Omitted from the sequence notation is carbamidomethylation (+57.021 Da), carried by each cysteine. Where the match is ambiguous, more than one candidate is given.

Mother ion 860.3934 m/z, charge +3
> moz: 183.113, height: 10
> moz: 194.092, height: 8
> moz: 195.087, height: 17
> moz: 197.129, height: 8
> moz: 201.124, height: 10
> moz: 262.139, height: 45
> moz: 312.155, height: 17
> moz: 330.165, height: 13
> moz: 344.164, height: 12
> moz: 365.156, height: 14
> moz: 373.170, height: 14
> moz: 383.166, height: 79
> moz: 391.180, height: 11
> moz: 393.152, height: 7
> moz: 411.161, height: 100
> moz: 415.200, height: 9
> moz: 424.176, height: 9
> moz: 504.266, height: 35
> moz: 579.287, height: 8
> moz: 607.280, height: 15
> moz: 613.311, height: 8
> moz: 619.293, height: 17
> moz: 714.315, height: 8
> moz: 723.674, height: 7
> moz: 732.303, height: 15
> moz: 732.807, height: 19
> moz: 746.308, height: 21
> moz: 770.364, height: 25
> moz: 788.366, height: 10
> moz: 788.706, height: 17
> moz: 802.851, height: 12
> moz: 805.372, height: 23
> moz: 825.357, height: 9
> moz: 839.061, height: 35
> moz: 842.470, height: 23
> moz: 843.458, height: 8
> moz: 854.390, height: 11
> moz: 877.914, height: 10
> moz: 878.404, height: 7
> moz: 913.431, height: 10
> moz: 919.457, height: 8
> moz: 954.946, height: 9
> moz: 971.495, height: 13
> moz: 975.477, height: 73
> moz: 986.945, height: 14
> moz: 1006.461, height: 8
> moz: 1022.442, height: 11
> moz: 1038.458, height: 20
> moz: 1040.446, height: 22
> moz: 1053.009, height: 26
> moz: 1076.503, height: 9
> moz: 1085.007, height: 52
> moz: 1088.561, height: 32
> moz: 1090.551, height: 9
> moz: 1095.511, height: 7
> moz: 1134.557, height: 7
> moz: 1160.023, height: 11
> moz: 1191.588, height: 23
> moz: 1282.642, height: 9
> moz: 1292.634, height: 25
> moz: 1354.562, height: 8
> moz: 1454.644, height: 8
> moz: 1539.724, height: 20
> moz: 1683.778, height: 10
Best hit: TDGHPVM[Oxidation]AAGSPCGHIGLWDLEDK, probability 99%
Chemical formula: C110H167N31O37S2
Calculated mass: 2578.1581 Da
Mass error: +0.1 ppm
Cleavages seen: 16 of 23
From protein: WD repeat-containing protein 36 (WDR36, Q8NI36)
Order taken from the database: T1-D2, G3-H4, P5-V6, G10-S11, P12-C13, G17-L18, D23-K24
Fragment ions: GH internal (195.087), PV internal (197.129), y2 (262.139), PVM[Oxidation] internal (344.164), y3-H2O (373.170), a4 (383.166), y3 (391.180), b4-H2O (393.152), b4 (411.161), LWD internal (415.200), y4 (504.266), a6 (579.287), b6 (607.280), y10++ (613.311), y5 (619.293), b15++ (746.308), y13++ (770.364), y22+++ (788.366), y22+++ isotope (788.706), b16++ (802.851), y6 (805.372), b8 (825.357), parent-CH4SO+++ (839.061), parent-H2O+++ (854.390), y16++ (877.914), y17++ (913.431), y18-CH4SO++ (954.946), y8 (975.477), y18++ (986.945), b11-H2O (1022.442), b20++ (1038.458), b11 (1040.446), y20-CH4SO++ (1053.009), y20-NH3++ (1076.503), y20++ (1085.007), y9 (1088.561), y11 (1282.642), b14 (1354.562), y13 (1539.724), y15 (1683.778)

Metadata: Source organism: Homo sapiens. Proteolysis: trypsin. Precursors were fragmented using HCD.